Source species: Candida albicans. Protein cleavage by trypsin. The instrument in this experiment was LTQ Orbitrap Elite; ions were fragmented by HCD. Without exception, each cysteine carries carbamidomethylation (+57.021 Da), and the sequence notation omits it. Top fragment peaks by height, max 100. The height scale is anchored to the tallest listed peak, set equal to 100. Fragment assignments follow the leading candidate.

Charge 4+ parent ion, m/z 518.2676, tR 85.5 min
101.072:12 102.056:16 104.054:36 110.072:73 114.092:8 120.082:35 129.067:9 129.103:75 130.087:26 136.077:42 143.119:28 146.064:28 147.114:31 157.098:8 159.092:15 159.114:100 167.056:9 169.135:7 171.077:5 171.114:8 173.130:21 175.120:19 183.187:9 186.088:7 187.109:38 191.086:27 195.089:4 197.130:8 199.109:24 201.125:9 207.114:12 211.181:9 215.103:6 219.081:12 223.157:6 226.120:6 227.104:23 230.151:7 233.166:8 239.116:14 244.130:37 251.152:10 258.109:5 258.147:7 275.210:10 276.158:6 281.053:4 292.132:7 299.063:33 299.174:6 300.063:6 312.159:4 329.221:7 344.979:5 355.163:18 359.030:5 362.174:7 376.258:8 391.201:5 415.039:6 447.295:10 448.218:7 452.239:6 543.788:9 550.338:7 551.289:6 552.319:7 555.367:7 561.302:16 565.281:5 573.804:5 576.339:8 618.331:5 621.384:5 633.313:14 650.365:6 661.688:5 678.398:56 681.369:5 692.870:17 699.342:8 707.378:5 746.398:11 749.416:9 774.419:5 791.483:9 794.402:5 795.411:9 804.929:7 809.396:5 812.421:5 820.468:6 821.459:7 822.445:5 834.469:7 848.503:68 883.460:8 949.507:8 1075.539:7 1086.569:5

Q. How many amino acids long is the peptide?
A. Residue count: 18.

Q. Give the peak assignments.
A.
147.114 → y1 +K
275.210 → y2 +K
376.258 → y3 +T
447.295 → y4 +A
576.339 → y5 +E
707.378 → y6 +M
820.468 → y7 +L
949.507 → y8 +E
1086.569 → y9 +H
543.788 → y9++
692.870 → y12++ +GQL
749.416 → y13++ +I
219.081 → b2 +MS
129.103 → y1-H2O
130.087 → y1-NH3
804.929 → y14-NH3++
191.086 → a2
299.174 → internal QIG
355.163 → internal PEQ
101.072 → Imm-Q
102.056 → Imm-E
104.054 → Imm-M
110.072 → Imm-H

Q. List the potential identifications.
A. MSPEQIGQLHELMEATKK
Estimated probability: 99%
Alternative assignments: none close
Likely also present: KDEWIHINWTGR/3 at m/z 518.93, with y1 175.120, b2 244.130, y5 633.313, y6 746.398, b6 809.396, y7 883.460